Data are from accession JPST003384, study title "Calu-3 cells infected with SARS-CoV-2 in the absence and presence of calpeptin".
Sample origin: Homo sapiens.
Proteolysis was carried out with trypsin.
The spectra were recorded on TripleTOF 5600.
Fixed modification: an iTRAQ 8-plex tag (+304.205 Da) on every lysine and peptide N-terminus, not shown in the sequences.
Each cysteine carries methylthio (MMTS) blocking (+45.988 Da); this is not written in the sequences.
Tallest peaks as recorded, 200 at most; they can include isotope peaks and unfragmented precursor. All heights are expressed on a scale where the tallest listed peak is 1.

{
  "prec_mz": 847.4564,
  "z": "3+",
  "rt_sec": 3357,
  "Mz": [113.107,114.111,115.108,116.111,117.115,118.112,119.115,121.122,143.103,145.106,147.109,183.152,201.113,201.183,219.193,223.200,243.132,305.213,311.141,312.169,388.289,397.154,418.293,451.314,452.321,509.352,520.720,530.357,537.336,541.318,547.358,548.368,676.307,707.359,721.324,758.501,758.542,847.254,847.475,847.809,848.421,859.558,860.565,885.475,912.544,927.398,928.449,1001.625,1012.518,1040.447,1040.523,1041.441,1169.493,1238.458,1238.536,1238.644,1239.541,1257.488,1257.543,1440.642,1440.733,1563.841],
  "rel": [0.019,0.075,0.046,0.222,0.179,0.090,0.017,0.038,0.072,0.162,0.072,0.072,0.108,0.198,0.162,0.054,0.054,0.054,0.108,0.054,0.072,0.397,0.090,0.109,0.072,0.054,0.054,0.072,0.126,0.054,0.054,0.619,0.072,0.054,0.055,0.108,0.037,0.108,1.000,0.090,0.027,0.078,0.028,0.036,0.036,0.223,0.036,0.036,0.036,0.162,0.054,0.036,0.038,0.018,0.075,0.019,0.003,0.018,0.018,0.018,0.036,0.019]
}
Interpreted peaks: 451.314 is y1; 548.368 is y2; 758.501 is y4; 859.558 is y5; 1001.625 is y7; 707.359 is b4; 927.398 is b6; 1040.447 is b7; 1169.493 is b8; 1440.642 is b11; 530.357 is y2-18; 1238.536 is b9-18; 305.213 is cleaved tag; 113.107 is reporter; 114.111 is reporter; 115.108 is reporter; 116.111 is reporter; 117.115 is reporter; 118.112 is reporter; 119.115 is reporter; 121.122 is reporter; 860.565 is y5 isotope; 1239.541 is b9-18 isotope
Possible peptides:
#1 GTDECAIESIAVAATPIPK, 0.99
PTMs: only the fixed ones | Formula: C96[13C]14H186N26[15N]2O35S2 | Monoisotopic mass: 2539.3487 Da | Share of listed intensity explained: 38% | Cleavages seen: 10 of 18 | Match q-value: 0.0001 | Protein: Dipeptidyl peptidase 1 (CTSC, P53634) | Protein positions: 444-462 | Species: Homo sapiens | Observed mass: 2539.347 Da